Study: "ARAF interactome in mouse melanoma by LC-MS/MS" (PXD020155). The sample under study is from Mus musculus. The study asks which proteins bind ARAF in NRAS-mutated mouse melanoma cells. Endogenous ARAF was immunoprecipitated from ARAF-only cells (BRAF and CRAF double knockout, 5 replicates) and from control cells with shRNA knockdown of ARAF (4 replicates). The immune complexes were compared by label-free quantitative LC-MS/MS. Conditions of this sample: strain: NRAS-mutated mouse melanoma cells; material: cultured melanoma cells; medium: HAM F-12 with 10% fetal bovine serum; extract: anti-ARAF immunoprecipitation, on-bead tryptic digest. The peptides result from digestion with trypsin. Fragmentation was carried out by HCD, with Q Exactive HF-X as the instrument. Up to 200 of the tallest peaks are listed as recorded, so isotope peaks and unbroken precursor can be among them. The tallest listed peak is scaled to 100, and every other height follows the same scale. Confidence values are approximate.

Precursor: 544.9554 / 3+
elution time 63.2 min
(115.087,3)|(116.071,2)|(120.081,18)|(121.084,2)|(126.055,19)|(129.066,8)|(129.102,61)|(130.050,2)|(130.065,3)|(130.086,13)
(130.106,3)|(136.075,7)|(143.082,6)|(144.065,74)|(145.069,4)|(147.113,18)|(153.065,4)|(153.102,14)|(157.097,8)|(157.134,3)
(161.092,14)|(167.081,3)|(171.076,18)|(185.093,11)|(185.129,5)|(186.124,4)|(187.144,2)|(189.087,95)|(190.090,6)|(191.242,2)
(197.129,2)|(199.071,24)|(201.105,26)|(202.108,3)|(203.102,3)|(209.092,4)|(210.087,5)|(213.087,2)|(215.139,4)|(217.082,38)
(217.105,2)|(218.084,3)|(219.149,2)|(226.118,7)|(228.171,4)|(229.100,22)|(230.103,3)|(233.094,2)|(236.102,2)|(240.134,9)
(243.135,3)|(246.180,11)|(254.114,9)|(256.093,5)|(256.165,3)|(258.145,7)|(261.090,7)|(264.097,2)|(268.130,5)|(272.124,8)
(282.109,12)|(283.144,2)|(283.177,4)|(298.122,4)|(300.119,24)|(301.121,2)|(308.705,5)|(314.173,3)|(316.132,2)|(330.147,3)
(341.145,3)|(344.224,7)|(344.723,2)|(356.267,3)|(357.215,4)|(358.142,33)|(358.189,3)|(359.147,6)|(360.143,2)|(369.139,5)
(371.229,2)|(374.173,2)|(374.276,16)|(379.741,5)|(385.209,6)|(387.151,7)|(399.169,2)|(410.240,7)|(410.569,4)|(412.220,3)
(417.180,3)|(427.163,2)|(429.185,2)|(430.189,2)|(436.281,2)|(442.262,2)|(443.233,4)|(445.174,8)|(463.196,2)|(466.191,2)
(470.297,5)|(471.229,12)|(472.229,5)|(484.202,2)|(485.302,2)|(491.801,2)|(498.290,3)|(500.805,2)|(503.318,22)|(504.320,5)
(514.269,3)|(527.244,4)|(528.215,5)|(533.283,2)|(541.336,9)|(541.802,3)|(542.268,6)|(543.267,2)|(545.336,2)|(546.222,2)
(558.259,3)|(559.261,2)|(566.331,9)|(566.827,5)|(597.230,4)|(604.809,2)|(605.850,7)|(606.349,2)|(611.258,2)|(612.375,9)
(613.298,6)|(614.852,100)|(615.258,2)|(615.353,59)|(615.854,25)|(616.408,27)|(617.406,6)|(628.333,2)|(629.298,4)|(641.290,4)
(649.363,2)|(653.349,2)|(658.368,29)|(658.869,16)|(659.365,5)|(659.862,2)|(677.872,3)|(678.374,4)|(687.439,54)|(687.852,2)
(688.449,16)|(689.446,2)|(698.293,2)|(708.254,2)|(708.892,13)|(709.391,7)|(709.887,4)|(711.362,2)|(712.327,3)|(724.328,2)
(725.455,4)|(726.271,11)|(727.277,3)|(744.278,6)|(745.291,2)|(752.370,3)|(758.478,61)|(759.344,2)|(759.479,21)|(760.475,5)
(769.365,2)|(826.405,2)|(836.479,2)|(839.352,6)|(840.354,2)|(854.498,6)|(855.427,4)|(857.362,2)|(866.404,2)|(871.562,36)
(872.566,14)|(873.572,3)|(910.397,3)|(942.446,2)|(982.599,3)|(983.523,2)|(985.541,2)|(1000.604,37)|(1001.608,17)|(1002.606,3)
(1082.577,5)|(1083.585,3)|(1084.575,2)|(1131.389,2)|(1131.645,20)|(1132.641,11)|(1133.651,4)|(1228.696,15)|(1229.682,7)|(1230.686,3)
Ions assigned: 147.113 -> y1 +K | 246.180 -> y2 +V | 374.276 -> y3 +K | 503.318 -> y4 +E | 616.408 -> y5 +L | 308.705 -> y5^2 | 687.439 -> y6 +A | 344.224 -> y6^2 | 758.478 -> y7 +A | 379.741 -> y7^2 | 871.562 -> y8 +L | 436.281 -> y8^2 | 1000.604 -> y9 +E | 500.805 -> y9^2 | 1131.645 -> y10 +M | 566.331 -> y10^2 | 1228.696 -> y11 +P | 614.852 -> y11^2 | 658.368 -> y12^2 +S | 708.892 -> y13^2 +T | 217.082 -> b2 +DT | 129.102 -> y1-H2O | 130.086 -> y1-NH3 | 228.171 -> y2-H2O | 356.267 -> y3-H2O | 371.229 -> y7-NH3^2 | 982.599 -> y9-H2O | 491.801 -> y9-H2O^2 | 605.850 -> y11-H2O^2 | 649.363 -> y12-H2O^2 | 199.071 -> b2-H2O | 300.119 -> b3-H2O | 387.151 -> b4-H2O | 484.202 -> b5-H2O | 189.087 -> a2 | 115.087 -> int(AA-CO) | 143.082 -> int(AA) | 157.097 -> int(SP-CO) | 157.134 -> int(LA-CO) | 167.081 -> int(SP-H2O) | 185.093 -> int(SP) | 185.129 -> int(LA) | 201.105 -> int(PM-CO) | 203.102 -> int(TT) | 215.139 -> int(EL-CO) | 229.100 -> int(PM) | 233.094 -> int(ME-CO) | 240.134 -> int(EK-H2O) | 243.135 -> int(EL) | 256.165 -> int(LAA) | 258.145 -> int(EK) | 261.090 -> int(ME) | 298.122 -> int(SPM-H2O) | 314.173 -> int(ELA) | 316.132 -> int(SPM) | 357.215 -> int(EKV) | 358.142 -> int(PME) | 374.173 -> int(MEL) | 385.209 -> int(ELAA) | 417.180 -> int(TSPM) | 445.174 -> int(SPME) | 470.297 -> int(LEKV) | 471.229 -> int(PMEL) | 542.268 -> int(PMELA) | 613.298 -> int(PMELAA) | 190.090 -> a2 isotope | 202.108 -> int(PM-CO) isotope | 218.084 -> b2 isotope | 230.103 -> int(PM) isotope | 301.121 -> b3-H2O isotope | 344.723 -> y6^2 isotope | 359.147 -> int(PME) isotope | 472.229 -> int(PMEL) isotope | 504.320 -> y4 isotope | 543.267 -> int(PMELA) isotope | 606.349 -> y11-H2O^2 isotope | 615.353 -> y11^2 isotope | 615.854 -> y11^2 2nd isotope | 617.406 -> y5 isotope | 658.869 -> y12^2 isotope | 659.365 -> y12^2 2nd isotope | 659.862 -> y12^2 3rd isotope | 688.449 -> y6 isotope | 689.446 -> y6 2nd isotope | 709.391 -> y13^2 isotope | 709.887 -> y13^2 2nd isotope | 759.479 -> y7 isotope | 872.566 -> y8 isotope | 873.572 -> y8 2nd isotope | 1001.608 -> y9 isotope | 1002.606 -> y9 2nd isotope | 1132.641 -> y10 isotope | 1133.651 -> y10 2nd isotope
Possible sequences:
1. DTTSPMELAALEKVK	0.99
Molecular formula: C70H121N17O25S | Calculated monoisotopic mass: 1631.8440 Da | Share of listed intensity explained: 71% | Cleavages seen: 13 of 14 | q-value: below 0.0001 | Source protein: Phosphofurin acidic cluster sorting protein 1 (Pacs1, Q8K212) | Protein positions: 425-439 | Species: Mus musculus | Observed mass: 1631.844 Da